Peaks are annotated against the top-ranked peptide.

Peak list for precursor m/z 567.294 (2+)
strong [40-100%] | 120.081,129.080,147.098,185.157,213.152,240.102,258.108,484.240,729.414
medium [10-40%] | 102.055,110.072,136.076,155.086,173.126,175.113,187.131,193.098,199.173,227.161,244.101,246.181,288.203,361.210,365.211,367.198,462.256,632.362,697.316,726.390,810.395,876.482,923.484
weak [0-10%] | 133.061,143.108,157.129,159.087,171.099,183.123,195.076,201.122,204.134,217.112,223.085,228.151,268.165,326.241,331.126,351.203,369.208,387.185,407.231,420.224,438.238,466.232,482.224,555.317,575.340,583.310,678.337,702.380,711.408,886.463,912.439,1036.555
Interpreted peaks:
246.181  y2
361.210  y3
462.256  y4
575.340  y5
632.362  y6
729.414  y7
365.211  y7^2+
876.482  y8
258.108  b2
711.408  y7-H2O
102.055  a1
268.165  internal PGL
387.185  internal GLTD
484.240  internal PGLTD
583.310  internal PGLTDV
120.081  F immonium
Possible sequences:
  EQFPGLTDVK	firm, 99%
Elemental formula: C51H80N12O17
Calculated monoisotopic mass: 1132.5764 Da
Backbone bonds with an ion: 7 of 9
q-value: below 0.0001
Precursor neutral mass: 1132.573 Da
Stretches of unproven order: E1-Q2, V9-K10

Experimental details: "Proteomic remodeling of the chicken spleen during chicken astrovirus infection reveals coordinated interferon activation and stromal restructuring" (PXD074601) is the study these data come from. The sample material stems from Gallus gallus. Conditions of this sample: strain: specific-pathogen-free White Leghorn; material: spleen; time: 4 days post-infection. Enzyme used for proteolysis: trypsin. The mass spectrometer used for acquisition was Q Exactive.